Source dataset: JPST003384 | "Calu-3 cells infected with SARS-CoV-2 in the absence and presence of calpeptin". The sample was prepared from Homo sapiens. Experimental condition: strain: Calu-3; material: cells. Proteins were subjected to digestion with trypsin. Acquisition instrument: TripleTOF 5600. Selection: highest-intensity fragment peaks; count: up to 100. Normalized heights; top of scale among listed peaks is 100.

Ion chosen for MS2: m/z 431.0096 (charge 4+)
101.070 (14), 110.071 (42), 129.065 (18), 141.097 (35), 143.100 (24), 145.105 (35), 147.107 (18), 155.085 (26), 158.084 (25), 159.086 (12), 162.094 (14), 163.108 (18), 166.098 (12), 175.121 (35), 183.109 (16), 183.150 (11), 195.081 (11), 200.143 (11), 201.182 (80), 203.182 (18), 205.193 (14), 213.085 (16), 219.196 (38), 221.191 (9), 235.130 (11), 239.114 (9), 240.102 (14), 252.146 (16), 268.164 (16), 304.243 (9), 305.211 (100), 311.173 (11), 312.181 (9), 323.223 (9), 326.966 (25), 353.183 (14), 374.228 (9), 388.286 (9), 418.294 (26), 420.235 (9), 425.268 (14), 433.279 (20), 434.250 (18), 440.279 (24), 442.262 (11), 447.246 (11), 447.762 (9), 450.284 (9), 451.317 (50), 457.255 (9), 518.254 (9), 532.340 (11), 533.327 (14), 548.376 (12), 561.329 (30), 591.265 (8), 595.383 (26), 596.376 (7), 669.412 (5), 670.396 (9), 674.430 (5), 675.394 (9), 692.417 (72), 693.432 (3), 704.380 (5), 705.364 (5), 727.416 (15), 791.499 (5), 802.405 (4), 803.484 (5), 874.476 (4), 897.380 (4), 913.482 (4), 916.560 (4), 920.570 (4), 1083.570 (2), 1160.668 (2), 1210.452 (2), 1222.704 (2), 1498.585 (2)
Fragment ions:
175.121 y1 +R
312.181 y2 +H
425.268 y3 +L
595.383 y5 +GL
692.417 y6 +P
791.499 y7 +V
1160.668 y10 +LQQ
433.279 b1 +(+304.21)-Q
561.329 b2 +Q
674.430 b3 +L
675.394 y6-NH3
533.327 a2
110.071 imm(H)
Putative peptide: (+304.21)-QQLQQVPGLLHR
Probability: 99%
Other possibilities: none
PTMs: an iTRAQ 8-plex tag on the N-terminus; Error: +2.4 ppm; Share of listed intensity explained: 22%; Bonds covered: 9 of 11; Protein's organism: Homo sapiens; Order not shown by the fragments: G8-L9